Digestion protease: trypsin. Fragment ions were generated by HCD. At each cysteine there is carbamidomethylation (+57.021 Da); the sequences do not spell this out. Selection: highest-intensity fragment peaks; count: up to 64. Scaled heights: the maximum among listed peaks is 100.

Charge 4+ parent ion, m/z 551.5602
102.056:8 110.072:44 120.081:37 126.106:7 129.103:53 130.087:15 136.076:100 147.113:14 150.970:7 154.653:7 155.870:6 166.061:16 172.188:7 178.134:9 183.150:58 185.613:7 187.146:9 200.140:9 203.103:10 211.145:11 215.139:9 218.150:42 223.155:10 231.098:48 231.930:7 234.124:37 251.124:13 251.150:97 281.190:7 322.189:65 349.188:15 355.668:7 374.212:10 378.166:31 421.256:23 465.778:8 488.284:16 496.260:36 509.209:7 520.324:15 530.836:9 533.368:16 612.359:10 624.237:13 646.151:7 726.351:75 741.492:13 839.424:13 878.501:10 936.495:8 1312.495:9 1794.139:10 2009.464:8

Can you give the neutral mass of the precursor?
2202.212 Da, which is the difference m/z − 1.00728 multiplied by 4.

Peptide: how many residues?
It has 19 residues.

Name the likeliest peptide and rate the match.
  LHAVVTKEPIYIITEFMAK (confident)

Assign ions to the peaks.
136.076,Imm-Y
251.150,b2
726.351,y6
322.189,b3
183.150,PI-28 internal
129.103,y1-18
231.098,TE internal
110.072,Imm-H
218.150,y2
120.081,Imm-F
496.260,y4
378.166,TEF internal
421.256,b4
488.284,b9^2+
520.324,b5
349.188,y3
130.087,y1-17
147.113,y1
839.424,y7
211.145,PI internal
223.155,a2
878.501,b8
203.103,TE-28 internal
215.139,IT internal
187.146,IT-28 internal
200.140,y2-18
102.056,Imm-E
509.209,TEFM internal